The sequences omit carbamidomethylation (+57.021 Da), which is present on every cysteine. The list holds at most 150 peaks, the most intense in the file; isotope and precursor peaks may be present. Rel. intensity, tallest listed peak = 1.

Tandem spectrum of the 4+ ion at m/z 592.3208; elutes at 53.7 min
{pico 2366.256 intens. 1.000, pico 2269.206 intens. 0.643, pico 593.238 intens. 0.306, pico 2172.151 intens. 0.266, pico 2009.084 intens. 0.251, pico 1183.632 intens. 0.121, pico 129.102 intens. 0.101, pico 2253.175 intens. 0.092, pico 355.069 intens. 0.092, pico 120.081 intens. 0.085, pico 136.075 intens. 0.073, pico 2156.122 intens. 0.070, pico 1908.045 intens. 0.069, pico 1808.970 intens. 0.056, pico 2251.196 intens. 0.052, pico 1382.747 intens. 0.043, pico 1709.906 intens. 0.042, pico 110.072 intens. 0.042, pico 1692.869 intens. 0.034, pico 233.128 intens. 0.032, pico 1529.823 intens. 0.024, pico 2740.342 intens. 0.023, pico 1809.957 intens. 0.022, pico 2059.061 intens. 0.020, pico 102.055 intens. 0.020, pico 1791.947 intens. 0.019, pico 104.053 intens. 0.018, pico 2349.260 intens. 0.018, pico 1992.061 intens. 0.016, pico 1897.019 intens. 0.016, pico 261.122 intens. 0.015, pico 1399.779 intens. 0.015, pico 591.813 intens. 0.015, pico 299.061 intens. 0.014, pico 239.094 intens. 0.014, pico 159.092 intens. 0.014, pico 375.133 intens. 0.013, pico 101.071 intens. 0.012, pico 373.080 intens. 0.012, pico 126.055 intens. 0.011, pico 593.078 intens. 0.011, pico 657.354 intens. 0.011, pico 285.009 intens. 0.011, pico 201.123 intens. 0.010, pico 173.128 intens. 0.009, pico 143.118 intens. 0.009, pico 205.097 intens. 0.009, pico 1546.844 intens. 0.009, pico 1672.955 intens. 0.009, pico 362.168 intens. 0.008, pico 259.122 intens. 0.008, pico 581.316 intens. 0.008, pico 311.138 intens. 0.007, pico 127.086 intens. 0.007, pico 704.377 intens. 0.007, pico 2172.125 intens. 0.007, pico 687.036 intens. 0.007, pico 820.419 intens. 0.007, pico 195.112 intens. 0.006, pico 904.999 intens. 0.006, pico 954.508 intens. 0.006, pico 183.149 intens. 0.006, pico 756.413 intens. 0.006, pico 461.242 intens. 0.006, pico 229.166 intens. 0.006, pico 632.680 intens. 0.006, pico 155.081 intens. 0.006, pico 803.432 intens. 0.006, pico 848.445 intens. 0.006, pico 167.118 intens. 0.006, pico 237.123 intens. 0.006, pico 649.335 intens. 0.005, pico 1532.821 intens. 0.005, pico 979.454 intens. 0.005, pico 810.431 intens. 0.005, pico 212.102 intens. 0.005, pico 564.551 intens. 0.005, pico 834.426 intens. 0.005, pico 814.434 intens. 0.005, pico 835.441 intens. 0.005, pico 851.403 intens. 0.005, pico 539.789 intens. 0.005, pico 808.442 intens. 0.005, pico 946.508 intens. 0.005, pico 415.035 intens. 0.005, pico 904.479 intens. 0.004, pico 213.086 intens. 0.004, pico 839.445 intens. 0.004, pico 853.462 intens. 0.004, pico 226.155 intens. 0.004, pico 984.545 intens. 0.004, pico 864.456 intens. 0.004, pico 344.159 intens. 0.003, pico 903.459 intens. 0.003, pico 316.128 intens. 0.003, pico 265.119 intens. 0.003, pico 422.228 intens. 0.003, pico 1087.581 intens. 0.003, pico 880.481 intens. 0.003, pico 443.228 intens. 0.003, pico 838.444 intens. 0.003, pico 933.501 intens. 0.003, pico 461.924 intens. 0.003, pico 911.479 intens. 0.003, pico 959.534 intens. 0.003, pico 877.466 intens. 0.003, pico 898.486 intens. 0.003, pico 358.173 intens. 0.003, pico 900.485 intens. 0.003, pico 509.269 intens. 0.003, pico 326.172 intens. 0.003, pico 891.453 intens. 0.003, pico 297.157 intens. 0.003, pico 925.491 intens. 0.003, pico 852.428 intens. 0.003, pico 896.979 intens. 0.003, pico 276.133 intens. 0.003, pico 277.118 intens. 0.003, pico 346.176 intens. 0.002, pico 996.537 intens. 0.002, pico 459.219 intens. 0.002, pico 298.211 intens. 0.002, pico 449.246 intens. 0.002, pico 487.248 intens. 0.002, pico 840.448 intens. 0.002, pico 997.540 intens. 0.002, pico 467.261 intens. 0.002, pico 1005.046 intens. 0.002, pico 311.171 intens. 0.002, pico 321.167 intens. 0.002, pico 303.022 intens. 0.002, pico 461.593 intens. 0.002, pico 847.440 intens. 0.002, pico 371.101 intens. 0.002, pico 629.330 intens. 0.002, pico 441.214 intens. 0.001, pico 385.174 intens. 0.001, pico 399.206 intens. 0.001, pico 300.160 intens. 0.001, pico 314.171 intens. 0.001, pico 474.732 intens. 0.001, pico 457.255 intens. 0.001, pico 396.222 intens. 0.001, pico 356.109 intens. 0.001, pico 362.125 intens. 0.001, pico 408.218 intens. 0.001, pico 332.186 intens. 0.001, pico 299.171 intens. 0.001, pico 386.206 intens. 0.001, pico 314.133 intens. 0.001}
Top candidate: PPYTVVYFPVRGRCAALRML
Posterior probability: 90%
Modifications: only the fixed ones
Elemental formula: C109H172N30O25S2
Calculated mass: 2365.2551 Da
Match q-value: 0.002
From protein: Glutathione S-transferase P (GSTP1, P09211)
Residues: 2-21
Ion assignments: 834.426 y7, 1399.779 y12, 467.261 y12+++, 1546.844 y13, 1709.906 y14, 1808.970 y15, 904.999 y15++, 1908.045 y16, 2009.084 y17, 1005.046 y17++, 2172.151 y18, 2269.206 y19, 195.112 b2, 358.173 b3, 459.219 b4, 657.354 b6, 820.419 b7, 1532.821 b13, 1692.869 b14, 1382.747 y12-NH3, 1529.823 y13-NH3, 1791.947 y15-NH3, 1992.061 y17-NH3, 996.537 y17-NH3++, 2251.196 y19-H2O, 441.214 b4-H2O, 167.118 a2, 1183.632 p++, 2366.256 p, 173.128 int(TV-CO), 201.123 int(TV), 233.128 int(PY-CO), 237.123 int(YT-CO), 261.122 int(PY), 265.119 int(YT), 311.138 int(YF), 344.159 int(PYT-H2O), 362.168 int(PYT), 461.242 int(PYTV), 104.053 imm. M, 120.081 imm. F, 136.075 imm. Y

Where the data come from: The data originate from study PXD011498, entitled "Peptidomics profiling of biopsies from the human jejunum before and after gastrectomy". The material is from Homo sapiens. Biopsies were homogenised in 6 M guanidine HCl, proteins were precipitated with 80% acetonitrile, and peptides were cleaned by HLB micro-elution SPE, then reduced and alkylated. Nano/normal-flow LC-MS/MS ran on a Q Exactive Plus with data-dependent acquisition; peptides were identified in Peaks. Recorded for this sample: material: jejunum biopsy tissue; extract: peptides, guanidine HCl homogenate, acetonitrile precipitation, HLB solid phase extraction, reduced and alkylated. Digestion protocol: none (no protease).